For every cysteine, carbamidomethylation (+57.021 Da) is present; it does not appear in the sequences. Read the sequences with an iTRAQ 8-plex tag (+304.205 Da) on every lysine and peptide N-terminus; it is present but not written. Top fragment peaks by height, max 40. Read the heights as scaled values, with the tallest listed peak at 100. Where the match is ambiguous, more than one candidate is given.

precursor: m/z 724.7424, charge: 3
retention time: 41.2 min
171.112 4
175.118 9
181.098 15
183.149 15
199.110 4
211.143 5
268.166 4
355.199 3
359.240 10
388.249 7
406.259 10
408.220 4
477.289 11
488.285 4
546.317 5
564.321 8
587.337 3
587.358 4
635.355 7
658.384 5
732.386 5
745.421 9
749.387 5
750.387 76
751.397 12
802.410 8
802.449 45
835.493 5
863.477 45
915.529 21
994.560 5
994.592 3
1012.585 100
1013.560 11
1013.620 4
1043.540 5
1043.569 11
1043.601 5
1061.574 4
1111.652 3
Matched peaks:
- y(10), 1012.585
- b(5), 750.387
- y(8), 802.449
- b(6), 863.477
- y(9), 915.529
- PT-H2O internal, 181.098
- LP-CO internal, 183.149
- b(5) iso1, 751.397
- b(8)-H2O, 1043.569
- b(2), 477.289
- y(3), 359.240
- b(1), 406.259
- y(7), 745.421
- y(1), 175.118
- b(3), 564.321
- b(4), 635.355
- LP internal, 211.143
- b(3)-H2O, 546.317
- y(6), 658.384
- b(5)-H2O, 732.386
- y(10)-H2O, 994.560
- PLG internal, 268.166
- LG internal, 171.112
- y(5), 587.358
- PT internal, 199.110
- y(4), 488.285
- b(8), 1061.574
- PLGS internal, 355.199
- y(11), 1111.652
Leading candidate: TASADLPTVPLGSAVEAIR
Reliability: 99%
Other possibilities: -
Modified residues: only the fixed ones
Chemical formula: C88[13C]7H162N25[15N]O31
Monoisotopic mass: 2171.2105 Da
Mass error: -2.3 ppm
Protein: MICOS complex subunit MIC60 (IMMT, A0ABI7VZU1)
Position in protein: 581-599
Taxon: Felis catus

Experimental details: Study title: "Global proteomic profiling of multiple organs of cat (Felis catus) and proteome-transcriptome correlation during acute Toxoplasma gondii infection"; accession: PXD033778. Source species: Felis catus. Sample details: time: 7 days post-infection. Peptides were generated by digestion with trypsin. Mass spectrometer used: TripleTOF 5600.